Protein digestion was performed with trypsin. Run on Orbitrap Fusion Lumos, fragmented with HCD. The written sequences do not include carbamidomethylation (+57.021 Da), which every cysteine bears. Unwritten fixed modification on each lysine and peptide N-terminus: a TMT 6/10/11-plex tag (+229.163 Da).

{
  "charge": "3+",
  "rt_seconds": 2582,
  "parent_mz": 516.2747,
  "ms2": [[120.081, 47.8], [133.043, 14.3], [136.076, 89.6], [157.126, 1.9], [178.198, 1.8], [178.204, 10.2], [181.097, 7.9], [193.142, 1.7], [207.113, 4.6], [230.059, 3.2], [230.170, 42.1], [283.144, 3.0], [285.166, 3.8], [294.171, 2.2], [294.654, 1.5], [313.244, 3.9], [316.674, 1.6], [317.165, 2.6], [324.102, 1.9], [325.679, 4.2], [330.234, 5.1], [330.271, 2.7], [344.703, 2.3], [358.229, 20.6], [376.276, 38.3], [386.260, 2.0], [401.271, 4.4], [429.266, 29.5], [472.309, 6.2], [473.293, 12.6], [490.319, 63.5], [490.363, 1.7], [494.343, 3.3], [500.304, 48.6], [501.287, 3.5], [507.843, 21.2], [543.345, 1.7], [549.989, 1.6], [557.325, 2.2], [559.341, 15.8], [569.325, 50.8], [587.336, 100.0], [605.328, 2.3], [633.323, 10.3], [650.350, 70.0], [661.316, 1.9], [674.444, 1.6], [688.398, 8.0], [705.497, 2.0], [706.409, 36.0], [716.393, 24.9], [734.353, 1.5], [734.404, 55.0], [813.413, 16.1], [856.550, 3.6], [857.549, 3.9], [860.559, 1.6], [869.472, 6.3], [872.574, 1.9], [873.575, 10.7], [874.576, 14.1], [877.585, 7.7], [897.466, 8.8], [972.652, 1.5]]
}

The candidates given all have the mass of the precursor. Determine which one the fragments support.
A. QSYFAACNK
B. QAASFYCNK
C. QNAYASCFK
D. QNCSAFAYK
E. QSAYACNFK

Best fit: B
Matched ions (b and y): 6 for A, 11 for B, 2 for C, 2 for D and 2 for E.

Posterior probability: 99%
Fragment annotation: immonium F at 120.081 | immonium C(cam) at 133.043 | immonium Y at 136.076 | cleaved tag at 230.170 | y3-NH3²⁺ at 317.165 | YC internal at 324.102 | y3²⁺ at 325.679 | a1 at 330.234 | b1 at 358.229 | y1 at 376.276 | a2 at 401.271 | b2 at 429.266 | a3 at 472.309 | y2-NH3 at 473.293 | y2 at 490.319 | b3 at 500.304 | a4 at 559.341 | b4-H2O at 569.325 | b4 at 587.336 | y3-NH3 at 633.323 | y3 at 650.350 | a5 at 706.409 | b5-H2O at 716.393 | b5 at 734.404 | y4 at 813.413 | a6 at 869.472 | b6 at 897.466